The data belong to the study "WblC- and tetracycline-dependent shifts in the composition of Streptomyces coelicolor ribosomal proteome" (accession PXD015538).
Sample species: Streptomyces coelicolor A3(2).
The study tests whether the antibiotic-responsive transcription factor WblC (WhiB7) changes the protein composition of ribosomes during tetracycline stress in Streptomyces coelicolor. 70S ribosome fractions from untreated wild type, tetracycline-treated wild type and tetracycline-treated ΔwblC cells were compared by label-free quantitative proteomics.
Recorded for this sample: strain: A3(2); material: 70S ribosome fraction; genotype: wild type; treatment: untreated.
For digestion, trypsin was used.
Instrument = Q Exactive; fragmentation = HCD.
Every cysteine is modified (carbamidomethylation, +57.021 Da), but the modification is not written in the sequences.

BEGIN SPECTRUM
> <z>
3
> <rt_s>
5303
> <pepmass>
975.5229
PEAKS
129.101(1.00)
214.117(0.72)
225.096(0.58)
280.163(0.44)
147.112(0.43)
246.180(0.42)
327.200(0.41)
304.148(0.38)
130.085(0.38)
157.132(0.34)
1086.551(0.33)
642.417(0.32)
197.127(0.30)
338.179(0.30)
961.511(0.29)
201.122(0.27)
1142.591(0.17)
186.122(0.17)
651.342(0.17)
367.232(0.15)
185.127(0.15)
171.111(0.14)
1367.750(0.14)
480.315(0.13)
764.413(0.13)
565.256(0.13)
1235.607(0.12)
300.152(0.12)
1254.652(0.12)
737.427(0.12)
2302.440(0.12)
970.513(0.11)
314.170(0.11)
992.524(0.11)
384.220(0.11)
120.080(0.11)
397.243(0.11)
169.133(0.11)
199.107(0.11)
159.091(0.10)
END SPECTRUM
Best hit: (carb)-GILGEKLGMTQVWDENNRVVPVTVVK (prob. 40%)
Precursor neutral mass: 2923.547 Da
Annotation:
* 147.112 = y1+
* 246.180 = y2+
* 642.417 = y6+
* 1142.591 = y20++
* 214.117 = b2+
* 327.200 = b3+
* 384.220 = b4+
* 129.101 = y1-H2O+
* 130.085 = y1-NH3+
* 186.122 = a2+
* 300.152 = internal LGE
* 397.243 = internal VPVT
* 159.091 = imm W